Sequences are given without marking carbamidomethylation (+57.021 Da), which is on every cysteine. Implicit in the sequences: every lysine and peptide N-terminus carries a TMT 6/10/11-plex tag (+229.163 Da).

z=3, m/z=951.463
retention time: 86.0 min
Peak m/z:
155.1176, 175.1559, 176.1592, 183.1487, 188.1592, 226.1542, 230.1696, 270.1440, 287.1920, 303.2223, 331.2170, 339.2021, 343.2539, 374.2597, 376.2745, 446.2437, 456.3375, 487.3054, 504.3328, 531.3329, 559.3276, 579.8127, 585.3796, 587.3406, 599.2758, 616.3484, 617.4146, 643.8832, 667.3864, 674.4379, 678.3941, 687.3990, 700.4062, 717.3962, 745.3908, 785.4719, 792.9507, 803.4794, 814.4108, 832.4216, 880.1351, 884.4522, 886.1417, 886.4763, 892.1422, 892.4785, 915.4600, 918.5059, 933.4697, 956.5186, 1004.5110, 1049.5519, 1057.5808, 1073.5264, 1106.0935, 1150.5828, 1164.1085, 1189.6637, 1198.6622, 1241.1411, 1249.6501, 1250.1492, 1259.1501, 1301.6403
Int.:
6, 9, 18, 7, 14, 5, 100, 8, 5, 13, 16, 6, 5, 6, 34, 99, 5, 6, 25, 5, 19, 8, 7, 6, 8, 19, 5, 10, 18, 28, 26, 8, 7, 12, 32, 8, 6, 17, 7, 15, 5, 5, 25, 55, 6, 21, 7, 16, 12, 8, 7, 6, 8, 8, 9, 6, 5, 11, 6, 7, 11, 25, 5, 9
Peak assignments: 230.1696 tag ion, 446.2437 b2+, 376.2745 y1+, 745.3908 b5+, 674.4379 y4+, 678.3941 y10-H3PO4++, 504.3328 y2+, 559.3276 b3+, 616.3484 b4+, 803.4794 y5+, 331.2170 b1+, 918.5059 y6+, 832.4216 b6+, 303.2223 a1+, 717.3962 a5+, 933.4697 b7+, 643.8832 y9++, 1301.6403 b11-H3PO4+, 1073.5264 b9-H3PO4+, 1057.5808 y7-NH3+, 785.4719 y5-H2O+, 915.4600 b7-H2O+, 814.4108 b6-H2O+, 1004.5110 b8+, 487.3054 y2-NH3+, 587.3406 y8++, 617.4146 y3+, 531.3329 a3+
Assignment: TDLGESTAS(+79.97)LDS(+79.97)IVRDEGIQK
Assignment confidence: 99%
Alternatives: -
Modified residues: phosphorylation on S9 and phosphorylation on S12; Formula: C108[13C]8H198N28[15N]2O48P2; Monoisotopic mass: 2851.3659 Da; Backbone bonds with an ion: 16 of 20; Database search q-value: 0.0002; From protein: Cadherin EGF LAG seven-pass G-type receptor 1 (CELSR1, Q9NYQ6); Protein positions: 2753-2773; Organism: Homo sapiens

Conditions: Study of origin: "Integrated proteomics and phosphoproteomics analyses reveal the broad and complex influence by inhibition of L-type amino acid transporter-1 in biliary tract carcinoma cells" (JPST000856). Species sampled: Homo sapiens. Recorded for this sample: strain: KKU-100; material: biliary tract cancer cells; extract: IMAC phosphopeptide enrichment. The proteins had been digested by trypsin. The measurements were made on Q Exactive.